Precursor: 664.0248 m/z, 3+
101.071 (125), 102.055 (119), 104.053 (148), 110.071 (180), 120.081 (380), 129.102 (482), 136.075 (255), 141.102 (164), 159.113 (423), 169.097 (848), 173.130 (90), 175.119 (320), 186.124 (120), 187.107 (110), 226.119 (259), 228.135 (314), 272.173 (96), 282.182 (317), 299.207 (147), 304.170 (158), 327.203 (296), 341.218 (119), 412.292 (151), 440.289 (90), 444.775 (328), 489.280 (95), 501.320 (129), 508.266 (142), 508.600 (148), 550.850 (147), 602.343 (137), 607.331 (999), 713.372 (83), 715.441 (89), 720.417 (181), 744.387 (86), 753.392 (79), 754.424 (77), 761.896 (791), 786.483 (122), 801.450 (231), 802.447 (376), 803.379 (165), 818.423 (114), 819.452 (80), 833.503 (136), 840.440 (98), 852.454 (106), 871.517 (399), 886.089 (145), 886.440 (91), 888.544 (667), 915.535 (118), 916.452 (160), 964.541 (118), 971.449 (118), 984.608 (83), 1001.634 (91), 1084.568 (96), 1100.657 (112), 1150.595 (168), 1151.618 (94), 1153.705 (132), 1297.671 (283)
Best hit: SVPAIPQFGEMLLPHTPR (99%)
Modifications: none
Theoretical neutral mass: 1989.0506 Da
Share of listed intensity explained: 47%
Cleavages seen: 11 of 17
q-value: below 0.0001
Protein match: Chorismate binding-like protein (Amuc_1871, B2UN74)
Measured neutral mass: 1989.053 Da
Explained peaks: 175.119 (y1), 272.173 (y2), 607.331 (y5), 304.170 (y5++), 720.417 (y6), 833.503 (y7), 964.541 (y8), 1150.595 (y10), 1297.671 (y11), 713.372 (y12++), 761.896 (y13++), 187.107 (b2), 753.392 (y13-NH3++), 169.097 (b2-H2O), 159.113 (a2), 226.119 (int. PQ), 282.182 (int. PAI), 101.071 (imm(Q)), 102.055 (imm(E)), 104.053 (imm(M)), 110.071 (imm(H)), 120.081 (imm(F))

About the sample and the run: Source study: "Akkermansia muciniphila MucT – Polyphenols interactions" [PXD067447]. The sample was obtained from Akkermansia muciniphila ATCC BAA-835. Experimental condition: strain: MucT (ATCC BAA-835); material: cells; medium: basal medium; treatment: vehicle control; time: 21 h. The protein sample was treated with trypsin for digestion. Which instrument and fragmentation? Orbitrap Exploris 480 and HCD.